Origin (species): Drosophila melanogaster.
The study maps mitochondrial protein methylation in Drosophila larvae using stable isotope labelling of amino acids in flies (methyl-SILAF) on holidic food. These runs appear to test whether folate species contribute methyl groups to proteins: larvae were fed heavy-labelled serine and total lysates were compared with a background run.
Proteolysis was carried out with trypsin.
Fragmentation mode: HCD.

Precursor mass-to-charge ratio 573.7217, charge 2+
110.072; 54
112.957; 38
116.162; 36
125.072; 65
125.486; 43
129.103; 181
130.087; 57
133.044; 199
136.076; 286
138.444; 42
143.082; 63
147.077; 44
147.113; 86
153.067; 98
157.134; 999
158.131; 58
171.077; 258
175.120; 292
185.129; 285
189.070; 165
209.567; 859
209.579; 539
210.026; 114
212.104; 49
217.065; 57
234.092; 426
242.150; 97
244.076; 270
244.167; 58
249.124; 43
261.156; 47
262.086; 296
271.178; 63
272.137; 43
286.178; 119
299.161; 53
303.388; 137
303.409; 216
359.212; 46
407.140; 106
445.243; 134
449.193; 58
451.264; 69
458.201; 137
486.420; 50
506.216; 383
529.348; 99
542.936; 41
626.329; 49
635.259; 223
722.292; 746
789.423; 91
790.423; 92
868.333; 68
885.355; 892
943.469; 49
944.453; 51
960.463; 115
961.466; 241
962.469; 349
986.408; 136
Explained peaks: a1 133.044, immonium Y 136.076, y1 175.120, a2 234.092, b2-H2O 244.076, b2 262.086, y2-NH3 272.137, b3-H2O 407.140, y3 449.193, y4 506.216, y5 635.259, y6 722.292, y7-NH3 868.333, y7 885.355, y8 986.408
Peptide: C(+57.02)TYSEGC(+57.02)NR (confidence 0.99)
Calculated mass: 1145.4230 Da | Precursor error: +5.1 ppm | Bonds covered: 7 of 8 | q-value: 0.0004 | Neutral mass: 1145.429 Da | Specificity: one end was not made by the enzyme | Residues whose order the peaks leave open: C7-N8